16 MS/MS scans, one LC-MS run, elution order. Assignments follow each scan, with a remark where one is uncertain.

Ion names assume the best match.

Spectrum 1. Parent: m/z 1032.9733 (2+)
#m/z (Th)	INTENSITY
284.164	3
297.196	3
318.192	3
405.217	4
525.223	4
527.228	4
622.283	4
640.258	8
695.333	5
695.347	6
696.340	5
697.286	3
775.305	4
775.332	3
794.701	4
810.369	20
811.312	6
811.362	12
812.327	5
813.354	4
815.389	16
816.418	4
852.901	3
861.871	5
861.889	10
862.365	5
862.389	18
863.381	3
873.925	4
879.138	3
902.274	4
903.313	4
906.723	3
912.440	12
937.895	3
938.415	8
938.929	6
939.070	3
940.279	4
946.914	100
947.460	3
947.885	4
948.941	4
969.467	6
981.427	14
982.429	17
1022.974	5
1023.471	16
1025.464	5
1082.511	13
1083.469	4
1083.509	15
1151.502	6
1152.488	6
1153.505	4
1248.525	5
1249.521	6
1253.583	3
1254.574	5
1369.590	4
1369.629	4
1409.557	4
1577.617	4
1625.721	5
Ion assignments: 1023.471 [prec-H2O++], 811.362 [b7], 1151.502 [b10-NH3], 1025.464 [y10], 1369.590 [b12-NH3], 1253.583 [y12]
ID: NSDMHLLDLESMGKSSDGK with an M+1 precursor
Posterior probability: 0.35
Neutral mass: 2063.932 Da (M+1 peak)

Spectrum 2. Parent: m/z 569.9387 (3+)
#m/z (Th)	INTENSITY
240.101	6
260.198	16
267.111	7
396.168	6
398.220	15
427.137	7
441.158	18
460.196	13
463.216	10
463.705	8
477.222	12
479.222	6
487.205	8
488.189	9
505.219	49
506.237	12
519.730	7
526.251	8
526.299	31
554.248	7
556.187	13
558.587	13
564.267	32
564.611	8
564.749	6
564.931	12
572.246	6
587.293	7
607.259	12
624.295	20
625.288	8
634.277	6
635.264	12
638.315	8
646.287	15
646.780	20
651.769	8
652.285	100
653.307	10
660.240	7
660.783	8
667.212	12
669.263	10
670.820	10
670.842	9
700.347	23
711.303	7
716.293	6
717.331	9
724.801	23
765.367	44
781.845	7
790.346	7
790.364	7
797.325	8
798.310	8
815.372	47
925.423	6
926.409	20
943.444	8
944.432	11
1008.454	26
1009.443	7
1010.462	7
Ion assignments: 652.285 [b5], 505.219 [b4], 815.372 [y6], 765.367 [b6], 564.267 [prec-NH3+++], 526.299 [y4], 1008.454 [b8], 724.801 [b11++], 700.347 [y5], 624.295 [a5], 926.409 [y7-NH3], 441.158 [internal-C[Propionamide]HE], 260.198 [y2], 398.220 [internal-HFL], 556.187 [internal-DC[Propionamide]HE], 477.222 [a4], 635.264 [b5-NH3], 670.820 [y10++], 463.216 [y7-H2O++], 488.189 [b4-NH3], 487.205 [b4-H2O], 651.769 [b10-NH3++], 463.705 [y7-NH3++], 943.444 [y7], 790.364 [y12-NH3++], 267.111 [internal-HE], 427.137 [internal-DC[Propionamide]H], 634.277 [b5-H2O], 925.423 [y7-H2O], 716.293 [b11-NH3++], 240.101 [b2]
ID: [Glu->pyro-Glu]-EQQHFLQDC[Propionamide]HELK
Posterior probability: 0.75
Neutral mass: 1706.794 Da

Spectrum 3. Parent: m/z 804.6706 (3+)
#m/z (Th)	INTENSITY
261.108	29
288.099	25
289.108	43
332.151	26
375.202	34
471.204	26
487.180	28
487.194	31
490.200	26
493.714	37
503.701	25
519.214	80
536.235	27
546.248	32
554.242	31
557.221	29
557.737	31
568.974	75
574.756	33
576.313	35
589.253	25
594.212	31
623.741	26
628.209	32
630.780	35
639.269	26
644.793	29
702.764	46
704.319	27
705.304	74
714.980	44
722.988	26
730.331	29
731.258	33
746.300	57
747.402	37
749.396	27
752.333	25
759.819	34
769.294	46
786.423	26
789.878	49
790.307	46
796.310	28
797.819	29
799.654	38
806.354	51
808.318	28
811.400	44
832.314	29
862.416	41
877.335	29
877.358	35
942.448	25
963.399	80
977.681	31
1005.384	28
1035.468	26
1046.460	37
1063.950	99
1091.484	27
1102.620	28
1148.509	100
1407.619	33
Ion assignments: 1148.509 [y13], 963.399 [y19++], 746.300 [b6], 862.416 [y9], 747.402 [y8], 759.819 [y16-NH3++], 1407.619 [y15], 574.756 [y13++], 546.248 [y12++], 487.194 [b4], 877.335 [b7], 1005.384 [b8], 1091.484 [y12], 704.319 [y15++], 288.099 [b2]
ID: [Formyl]-MQAQMQMQMQGGDGDGGALGHHV
Posterior probability: 0.35
Neutral mass: 2410.990 Da

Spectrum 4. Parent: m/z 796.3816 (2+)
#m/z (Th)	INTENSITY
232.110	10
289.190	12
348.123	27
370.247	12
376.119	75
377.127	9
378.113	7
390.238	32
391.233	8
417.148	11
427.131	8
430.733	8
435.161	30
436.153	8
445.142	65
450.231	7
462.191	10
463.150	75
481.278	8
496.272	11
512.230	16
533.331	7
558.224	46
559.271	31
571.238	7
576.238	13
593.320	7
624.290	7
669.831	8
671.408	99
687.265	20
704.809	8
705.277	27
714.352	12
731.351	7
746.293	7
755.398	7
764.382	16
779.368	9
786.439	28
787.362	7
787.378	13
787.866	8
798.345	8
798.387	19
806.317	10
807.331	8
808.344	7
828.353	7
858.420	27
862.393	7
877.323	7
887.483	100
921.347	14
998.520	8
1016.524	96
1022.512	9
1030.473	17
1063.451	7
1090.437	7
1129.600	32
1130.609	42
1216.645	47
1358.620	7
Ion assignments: none made
ID: no peptide assigned
Neutral mass: 1590.749 Da

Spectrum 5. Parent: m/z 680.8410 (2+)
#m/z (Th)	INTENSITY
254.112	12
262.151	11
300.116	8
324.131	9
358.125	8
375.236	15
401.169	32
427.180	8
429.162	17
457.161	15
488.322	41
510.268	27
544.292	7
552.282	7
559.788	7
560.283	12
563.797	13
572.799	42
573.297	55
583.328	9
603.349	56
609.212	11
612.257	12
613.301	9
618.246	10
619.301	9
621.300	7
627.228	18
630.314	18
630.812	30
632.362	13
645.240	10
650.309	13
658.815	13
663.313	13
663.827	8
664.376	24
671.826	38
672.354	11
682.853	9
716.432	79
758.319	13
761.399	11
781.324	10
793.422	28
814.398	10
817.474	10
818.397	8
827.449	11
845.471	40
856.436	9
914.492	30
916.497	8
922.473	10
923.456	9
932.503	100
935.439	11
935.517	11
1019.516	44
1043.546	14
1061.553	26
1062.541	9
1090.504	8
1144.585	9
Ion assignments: 932.503 [y8], 716.432 [y6], 603.349 [y5], 573.297 [y10++ M+1], 572.799 [y10++], 488.322 [y4], 845.471 [y7], 671.826 [prec-H2O++], 401.169 [a4], 914.492 [y8-H2O], 1061.553 [y9], 630.314 [y11++], 627.228 [b6-H2O], 429.162 [b4], 375.236 [y3], 1043.546 [y9-H2O], 563.797 [y10-H2O++], 758.319 [b7], 262.151 [y2], 827.449 [y7-H2O], 645.240 [b6], 1144.585 [y10], 300.116 [b3], 621.300 [y11-H2O++]
ID: TDT[Dehydrated]ESELDLISR
Posterior probability: 0.75
Not ruled out: TDTE[Dehydrated]SELDLISR 0.05
Neutral mass: 1359.667 Da

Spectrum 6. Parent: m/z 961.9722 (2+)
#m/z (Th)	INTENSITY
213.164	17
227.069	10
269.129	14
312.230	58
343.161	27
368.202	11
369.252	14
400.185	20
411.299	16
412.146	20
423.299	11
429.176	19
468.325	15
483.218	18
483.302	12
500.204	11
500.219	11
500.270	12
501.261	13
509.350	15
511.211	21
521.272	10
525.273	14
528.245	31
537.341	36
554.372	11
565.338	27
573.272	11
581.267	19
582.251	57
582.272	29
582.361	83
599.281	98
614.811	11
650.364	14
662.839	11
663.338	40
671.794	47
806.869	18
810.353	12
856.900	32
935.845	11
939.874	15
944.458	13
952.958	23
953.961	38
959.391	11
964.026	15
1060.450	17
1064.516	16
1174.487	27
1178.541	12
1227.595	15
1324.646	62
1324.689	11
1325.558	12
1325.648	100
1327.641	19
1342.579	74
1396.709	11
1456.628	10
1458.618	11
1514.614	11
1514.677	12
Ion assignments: 1325.648 [y12 M+1], 599.281 [b6], 1324.646 [y12], 582.251 [b6-NH3], 528.245 [b5], 343.161 [internal-QDV], 952.958 [prec-H2O++], 511.211 [b5-NH3], 400.185 [internal-GQDV], 412.146 [b4-NH3], 581.267 [b6-H2O], 429.176 [b4], 1227.595 [y11], 650.364 [y5], 662.839 [y12++]
ID: QGQDVAPPPNPGDQIFN[Deamidated]K
Posterior probability: 0.40
Not ruled out: QGQDVAPPPNPGDQ[Deamidated]IFNK 0.05
Neutral mass: 1921.930 Da

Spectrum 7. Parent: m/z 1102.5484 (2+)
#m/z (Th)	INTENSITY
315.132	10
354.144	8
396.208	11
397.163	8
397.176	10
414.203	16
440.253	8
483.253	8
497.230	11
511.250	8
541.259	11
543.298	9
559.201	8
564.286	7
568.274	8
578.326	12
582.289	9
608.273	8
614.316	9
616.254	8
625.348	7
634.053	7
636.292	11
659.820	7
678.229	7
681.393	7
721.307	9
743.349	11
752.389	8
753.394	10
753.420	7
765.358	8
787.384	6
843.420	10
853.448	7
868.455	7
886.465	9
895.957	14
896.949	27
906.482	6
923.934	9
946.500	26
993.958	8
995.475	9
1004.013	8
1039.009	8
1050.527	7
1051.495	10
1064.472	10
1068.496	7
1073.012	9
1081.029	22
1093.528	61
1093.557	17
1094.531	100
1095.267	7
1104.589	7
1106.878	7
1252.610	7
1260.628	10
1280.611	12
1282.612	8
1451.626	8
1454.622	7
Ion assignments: 1093.528 [prec-H2O++], 414.203 [b4], 895.957 [y20++], 1280.611 [y14], 636.292 [b7-NH3], 497.230 [y5], 397.176 [b4-NH3], 315.132 [b3], 582.289 [b6], 483.253 [a5], 511.250 [b5], 752.389 [b8], 440.253 [internal-PAAVT], 608.273 [y6-H2O], 853.448 [b9], 564.286 [b6-H2O], 906.482 [b10-H2O]
ID: QADVPAAVTAAAATTPAAEDAAAK with a sodium ion in place of a proton (+21.982 Da) (unlocalised)
Posterior probability: 0.40
Neutral mass: 2203.082 Da

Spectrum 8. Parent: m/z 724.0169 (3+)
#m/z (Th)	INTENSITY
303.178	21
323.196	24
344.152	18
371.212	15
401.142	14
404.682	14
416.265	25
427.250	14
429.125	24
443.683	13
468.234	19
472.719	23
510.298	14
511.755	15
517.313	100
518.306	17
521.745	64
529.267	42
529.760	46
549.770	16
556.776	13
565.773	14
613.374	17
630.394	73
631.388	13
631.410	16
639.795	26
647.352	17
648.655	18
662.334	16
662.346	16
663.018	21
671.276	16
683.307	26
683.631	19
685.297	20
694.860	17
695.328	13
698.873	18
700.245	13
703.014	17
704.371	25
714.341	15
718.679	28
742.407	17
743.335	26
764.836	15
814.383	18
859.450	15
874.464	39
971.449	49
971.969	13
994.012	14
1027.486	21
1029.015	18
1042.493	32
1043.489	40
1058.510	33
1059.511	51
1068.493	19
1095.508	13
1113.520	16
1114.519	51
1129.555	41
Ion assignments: 517.313 [y4], 630.394 [y5], 521.745 [b9++], 971.449 [b8], 529.267 [y9++], 1043.489 [b9 M+1], 874.464 [y7], 1042.493 [b9], 639.795 [b12-H2O++], 416.265 [y3], 1027.486 [y18-NH3++], 303.178 [y2], 742.407 [y6-NH3], 613.374 [y5-NH3], 1113.520 [b10], 371.212 [y6-H2O++], 1095.508 [b10-H2O], 695.328 [b6]
ID: VETLHDFEAANS[Dehydrated]DELTLQR
Posterior probability: 0.85
Neutral mass: 2169.029 Da

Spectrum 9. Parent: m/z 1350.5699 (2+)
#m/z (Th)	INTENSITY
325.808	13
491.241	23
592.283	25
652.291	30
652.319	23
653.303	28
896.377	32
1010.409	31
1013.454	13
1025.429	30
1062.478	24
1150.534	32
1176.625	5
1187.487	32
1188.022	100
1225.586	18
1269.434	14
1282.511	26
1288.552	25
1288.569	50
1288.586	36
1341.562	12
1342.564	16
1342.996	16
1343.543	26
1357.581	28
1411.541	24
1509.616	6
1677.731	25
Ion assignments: 1288.586 [y10], 652.291 [b5], 1282.511 [b10], 1062.478 [y8], 1411.541 [b11], 1341.562 [prec-NH3++]
ID: YYPEVNEEEEEPEDEVQWTER with an M+1 precursor
Posterior probability: 0.30
Not ruled out: YYPEVN[Deamidated]EEEEEPEDEVQWTER 0.25
Neutral mass: 2699.125 Da (M+1 peak)

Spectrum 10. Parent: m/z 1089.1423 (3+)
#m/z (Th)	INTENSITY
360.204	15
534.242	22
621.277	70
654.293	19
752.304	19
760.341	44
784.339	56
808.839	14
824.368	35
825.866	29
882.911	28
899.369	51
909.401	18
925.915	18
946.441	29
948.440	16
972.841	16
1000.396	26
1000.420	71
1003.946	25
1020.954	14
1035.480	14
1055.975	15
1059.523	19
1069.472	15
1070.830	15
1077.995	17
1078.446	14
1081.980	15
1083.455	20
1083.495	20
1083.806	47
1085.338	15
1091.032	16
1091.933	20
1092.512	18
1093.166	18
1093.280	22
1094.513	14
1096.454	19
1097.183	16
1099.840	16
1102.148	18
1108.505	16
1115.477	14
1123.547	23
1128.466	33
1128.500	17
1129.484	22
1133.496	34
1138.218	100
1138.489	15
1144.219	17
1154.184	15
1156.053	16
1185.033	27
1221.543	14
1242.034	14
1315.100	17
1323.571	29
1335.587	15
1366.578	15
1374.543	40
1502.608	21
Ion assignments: 1000.420 [y8], 621.277 [y5], 784.339 [y6], 899.369 [y7], 760.341 [b14++], 1374.543 [y11], 1133.496 [b20++], 1128.466 [y9], 946.441 [b17++], 825.866 [b15++], 1003.946 [b18++], 534.242 [y4], 1502.608 [y12], 1083.455 [prec-NH3+++], 909.401 [b9], 1366.578 [b24++], 1069.472 [b19++], 360.204 [y3]
ID: VSQGHN[Deamidated]GDLYFSNVMLQDMQTDYSC[Propionamide]NAR
Posterior probability: 0.85
Neutral mass: 3264.405 Da

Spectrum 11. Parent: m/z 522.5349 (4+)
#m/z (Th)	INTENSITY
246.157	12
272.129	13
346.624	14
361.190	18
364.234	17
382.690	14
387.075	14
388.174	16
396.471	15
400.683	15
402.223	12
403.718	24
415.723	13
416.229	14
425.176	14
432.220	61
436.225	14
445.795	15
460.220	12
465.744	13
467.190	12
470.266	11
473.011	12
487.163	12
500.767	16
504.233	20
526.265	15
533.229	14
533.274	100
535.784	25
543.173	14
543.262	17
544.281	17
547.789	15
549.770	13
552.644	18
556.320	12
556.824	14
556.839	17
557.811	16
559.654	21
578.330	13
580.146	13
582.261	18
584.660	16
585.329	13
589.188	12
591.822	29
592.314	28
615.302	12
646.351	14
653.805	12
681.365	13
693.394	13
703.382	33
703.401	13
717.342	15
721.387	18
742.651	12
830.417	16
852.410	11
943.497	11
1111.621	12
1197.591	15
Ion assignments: 533.274 [y5], 432.220 [y4], 703.382 [y7], 591.822 [b11-H2O++], 592.314 [b11-NH3++], 361.190 [y3], 552.644 [b16+++], 721.387 [b14++], 364.234 [b3], 500.767 [b9++], 830.417 [b7], 646.351 [y6], 578.330 [b5], 246.157 [y2], 467.190 [internal-HVDN[Deamidated]], 943.497 [b8]
ID: ILHVDN[Deamidated]HIGISIAGLTADAR
Posterior probability: 0.95
Neutral mass: 2086.110 Da

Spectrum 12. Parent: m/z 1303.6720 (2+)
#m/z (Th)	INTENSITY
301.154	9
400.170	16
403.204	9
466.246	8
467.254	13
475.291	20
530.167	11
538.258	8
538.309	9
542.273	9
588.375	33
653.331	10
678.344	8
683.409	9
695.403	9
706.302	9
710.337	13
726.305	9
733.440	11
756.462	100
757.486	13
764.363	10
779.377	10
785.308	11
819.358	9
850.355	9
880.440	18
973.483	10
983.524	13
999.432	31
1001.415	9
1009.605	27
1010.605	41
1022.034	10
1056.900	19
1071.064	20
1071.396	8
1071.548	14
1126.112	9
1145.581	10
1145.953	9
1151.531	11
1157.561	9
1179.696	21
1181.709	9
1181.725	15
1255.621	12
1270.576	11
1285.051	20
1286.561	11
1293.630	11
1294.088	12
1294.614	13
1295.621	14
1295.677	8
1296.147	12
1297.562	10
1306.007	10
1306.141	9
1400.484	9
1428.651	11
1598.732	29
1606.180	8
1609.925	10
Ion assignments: 756.462 [y8], 588.375 [y6], 999.432 [b9], 1009.605 [y11], 1179.696 [y13], 475.291 [y5], 710.337 [b7], 653.331 [b6]
ID: VGYFVSGC[Propionamide]DPSIMGIGPVPAISGALK
Posterior probability: 0.90
Neutral mass: 2605.329 Da

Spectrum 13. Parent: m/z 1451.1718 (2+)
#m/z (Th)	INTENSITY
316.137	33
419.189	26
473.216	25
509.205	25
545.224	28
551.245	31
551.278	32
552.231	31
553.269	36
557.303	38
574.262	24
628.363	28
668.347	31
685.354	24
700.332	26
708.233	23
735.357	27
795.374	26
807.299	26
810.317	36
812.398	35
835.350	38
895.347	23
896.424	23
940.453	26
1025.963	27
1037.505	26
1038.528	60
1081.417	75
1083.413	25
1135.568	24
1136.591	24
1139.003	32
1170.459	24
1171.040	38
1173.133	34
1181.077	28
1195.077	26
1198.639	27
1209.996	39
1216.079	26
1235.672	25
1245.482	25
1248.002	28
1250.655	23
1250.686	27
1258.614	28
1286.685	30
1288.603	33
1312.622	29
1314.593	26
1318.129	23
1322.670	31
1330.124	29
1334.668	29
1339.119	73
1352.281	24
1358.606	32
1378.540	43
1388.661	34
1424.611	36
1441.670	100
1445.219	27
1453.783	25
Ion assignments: 551.278 [b5]
ID: PEPVQYTHWNTHQPRYSGGC[Propionamide]VAM[Oxidation]R
Posterior probability: 0.20
Not ruled out: QPGC[Propionamide]LLEQ[Deamidated]LVLYDIYWSEEMEDR 0.20; QPGC[Propionamide]LLEQLVLYDIYWSEEMEDR with an M+1 precursor 0.15
Neutral mass: 2900.329 Da

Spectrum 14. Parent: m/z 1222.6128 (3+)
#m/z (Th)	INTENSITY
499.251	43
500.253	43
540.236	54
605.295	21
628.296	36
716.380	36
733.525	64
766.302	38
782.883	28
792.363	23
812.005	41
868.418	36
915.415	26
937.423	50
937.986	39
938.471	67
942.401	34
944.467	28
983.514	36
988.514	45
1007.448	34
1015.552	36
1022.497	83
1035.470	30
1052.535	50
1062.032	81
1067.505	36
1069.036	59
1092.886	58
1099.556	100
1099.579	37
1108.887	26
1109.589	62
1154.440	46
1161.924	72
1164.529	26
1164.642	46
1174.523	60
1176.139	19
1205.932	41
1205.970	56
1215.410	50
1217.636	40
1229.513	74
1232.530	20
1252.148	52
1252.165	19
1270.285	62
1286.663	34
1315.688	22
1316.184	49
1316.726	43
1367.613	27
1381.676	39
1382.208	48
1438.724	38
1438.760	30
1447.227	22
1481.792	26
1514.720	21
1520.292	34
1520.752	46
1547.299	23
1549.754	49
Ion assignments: 1316.184 [y21++], 1164.642 [y19++], 499.251 [b5], 937.986 [y15++], 1381.676 [y22++], 1099.579 [y18-NH3++], 628.296 [b6], 1035.470 [b9], 1164.529 [b10]
ID: DALAQEYLMEC[Propionamide]IIQVFPDEFHLQTLNPFLR[Deamidated]
Posterior probability: 0.45
Not ruled out: DALAQEYLMEC[Propionamide]IIQVFPDEFHLQTLN[Deamidated]PFLR 0.05
Neutral mass: 3664.817 Da

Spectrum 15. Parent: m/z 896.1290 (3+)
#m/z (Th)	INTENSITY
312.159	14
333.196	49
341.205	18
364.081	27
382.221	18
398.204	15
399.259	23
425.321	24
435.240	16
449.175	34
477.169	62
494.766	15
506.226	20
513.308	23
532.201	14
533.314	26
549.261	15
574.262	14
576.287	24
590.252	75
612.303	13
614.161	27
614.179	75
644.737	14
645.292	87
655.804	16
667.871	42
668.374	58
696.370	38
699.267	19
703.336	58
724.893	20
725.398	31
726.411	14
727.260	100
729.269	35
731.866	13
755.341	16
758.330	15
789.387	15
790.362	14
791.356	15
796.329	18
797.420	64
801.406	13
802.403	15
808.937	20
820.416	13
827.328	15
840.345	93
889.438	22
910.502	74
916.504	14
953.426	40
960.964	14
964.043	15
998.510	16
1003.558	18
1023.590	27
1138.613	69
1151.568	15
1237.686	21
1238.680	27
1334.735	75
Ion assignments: 727.260 [b6], 840.345 [b7], 590.252 [internal-PDC[Trioxidation]II], 1334.735 [y11], 614.179 [b5], 910.502 [y7], 1138.613 [y9], 797.420 [y6], 477.169 [internal-PDC[Trioxidation]I], 668.374 [y11++ M+1], 703.336 [internal-PDC[Trioxidation]III], 333.196 [y2], 667.871 [y11++], 953.426 [b8], 696.370 [y5], 725.398 [y12++ M+1], 364.081 [internal-PDC[Trioxidation]], 1238.680 [y10 M+1], 1023.590 [y8], 533.314 [y4], 399.259 [internal-IVVS], 1237.686 [y10], 724.893 [y12++], 808.937 [y14-H2O++], 699.267 [a6], 398.204 [internal-VSNP], 1151.568 [b10]
ID: YSPDC[Trioxidation]IIIVVSNPVDILTYVTWK
Posterior probability: 0.85
Neutral mass: 2685.365 Da

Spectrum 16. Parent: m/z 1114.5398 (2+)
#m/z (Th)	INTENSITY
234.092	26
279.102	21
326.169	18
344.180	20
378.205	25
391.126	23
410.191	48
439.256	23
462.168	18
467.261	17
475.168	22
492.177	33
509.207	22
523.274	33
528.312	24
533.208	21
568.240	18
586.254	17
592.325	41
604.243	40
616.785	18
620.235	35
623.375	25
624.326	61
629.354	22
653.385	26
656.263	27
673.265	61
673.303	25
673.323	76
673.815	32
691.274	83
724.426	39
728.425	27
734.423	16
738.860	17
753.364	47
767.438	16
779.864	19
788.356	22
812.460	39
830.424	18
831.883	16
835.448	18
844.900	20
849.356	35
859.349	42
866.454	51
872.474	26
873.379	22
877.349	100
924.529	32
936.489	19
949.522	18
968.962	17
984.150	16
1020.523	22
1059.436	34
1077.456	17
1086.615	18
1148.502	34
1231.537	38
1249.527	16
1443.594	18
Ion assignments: 877.349 [b7], 691.274 [b6], 624.326 [y5], 673.265 [b6-H2O], 866.454 [y7], 410.191 [y3], 753.364 [y6], 859.349 [b7-H2O], 1231.537 [b11-H2O], 620.235 [b5], 849.356 [a7], 1148.502 [b10], 1059.436 [b9-H2O], 492.177 [b4], 523.274 [y4], 234.092 [a2], 378.205 [internal-TLY], 391.126 [b3], 344.180 [internal-LET], 326.169 [internal-LET-H2O], 1077.456 [b9]
ID: SC[Propionamide]ETQAWSIATILETLYDL
Posterior probability: 0.99
Neutral mass: 2227.065 Da

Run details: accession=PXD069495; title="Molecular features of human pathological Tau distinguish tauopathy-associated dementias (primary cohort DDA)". The sample analysed here came from Homo sapiens. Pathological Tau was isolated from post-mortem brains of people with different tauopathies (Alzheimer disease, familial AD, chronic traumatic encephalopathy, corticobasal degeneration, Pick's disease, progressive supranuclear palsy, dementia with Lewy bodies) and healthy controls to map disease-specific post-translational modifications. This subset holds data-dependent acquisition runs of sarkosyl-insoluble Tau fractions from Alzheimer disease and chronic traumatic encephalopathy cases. Conditions of this sample: material: cerebral cortex; clinical group: Alzheimer disease; extract: sarkosyl-insoluble fraction. The enzyme used for digestion was trypsin. Spectrometer: timsTOF Pro.